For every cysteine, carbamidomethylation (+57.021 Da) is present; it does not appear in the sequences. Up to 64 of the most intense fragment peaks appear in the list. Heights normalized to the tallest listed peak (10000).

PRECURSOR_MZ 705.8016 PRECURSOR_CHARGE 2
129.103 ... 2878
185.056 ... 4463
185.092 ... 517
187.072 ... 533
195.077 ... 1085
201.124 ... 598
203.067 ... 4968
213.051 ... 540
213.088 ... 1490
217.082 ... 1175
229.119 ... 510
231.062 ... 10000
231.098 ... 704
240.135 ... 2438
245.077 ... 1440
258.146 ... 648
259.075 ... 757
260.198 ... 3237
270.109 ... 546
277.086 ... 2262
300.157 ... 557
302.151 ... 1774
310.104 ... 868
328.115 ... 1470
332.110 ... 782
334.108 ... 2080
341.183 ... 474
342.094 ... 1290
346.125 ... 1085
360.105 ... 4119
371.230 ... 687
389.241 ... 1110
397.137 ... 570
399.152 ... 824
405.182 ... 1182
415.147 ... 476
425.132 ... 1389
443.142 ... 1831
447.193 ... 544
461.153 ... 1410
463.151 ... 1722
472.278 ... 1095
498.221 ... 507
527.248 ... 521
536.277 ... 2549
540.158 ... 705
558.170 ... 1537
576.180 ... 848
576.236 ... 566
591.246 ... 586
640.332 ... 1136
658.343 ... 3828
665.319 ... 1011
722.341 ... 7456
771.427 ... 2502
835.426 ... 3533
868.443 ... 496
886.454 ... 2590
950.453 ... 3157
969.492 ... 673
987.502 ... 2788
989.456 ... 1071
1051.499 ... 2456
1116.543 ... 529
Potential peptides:
- DDETDLGEM[Oxidation]EKL | 99%
Calculated mass: 1409.5868 Da
Bonds covered: 9 of 11
Precursor neutral mass: 1409.589 Da
Stretches of unproven order: K11-L12
Interpreted peaks:
187.072,int. GE
201.124,int. DL-CO
203.067,a2
213.051,b2-H2O
213.088,int. ET-H2O
217.082,int. TD
229.119,int. DL
231.062,b2
231.098,int. ET
240.135,int. EK-H2O
245.077,int. DE
258.146,int. EK
259.075,int. EM[Oxidation]-H2O
260.198,y2
277.086,int. EM[Oxidation]
300.157,int. LGE
328.115,int. DET-H2O
332.110,a3
334.108,int. GEM[Oxidation]
342.094,b3-H2O
346.125,int. DET
360.105,b3
371.230,y3-H2O
389.241,y3
405.182,int. M[Oxidation]EK
443.142,b4-H2O
447.193,int. LGEM[Oxidation]
461.153,b4
463.151,int. GEM[Oxidation]E
472.278,y4-CH4SO
536.277,y4
558.170,b5-H2O
576.180,b5
658.343,y6-CH4SO
665.319,y5
722.341,y6
771.427,y7-CH4SO
835.426,y7
886.454,y8-CH4SO
950.453,y8
987.502,y9-CH4SO
1051.499,y9
1116.543,y10-CH4SO

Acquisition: Sample source (organism): Caenorhabditis elegans. Experimental condition: strain: syp-4::ha(ie29); gfp::cosa-1(meIs8); genotype: HA-tagged SYP-4, GFP-tagged COSA-1; material: meiotic nuclei from germline; time: young adult (48 hours after L1); medium: peptone-enriched nematode growth medium with E. coli OP50; treatment: bait: anti-HA antibody (SYP-4::HA); extract: anti-HA immunoprecipitation, in-gel digestion. For digestion, chymotrypsin was used.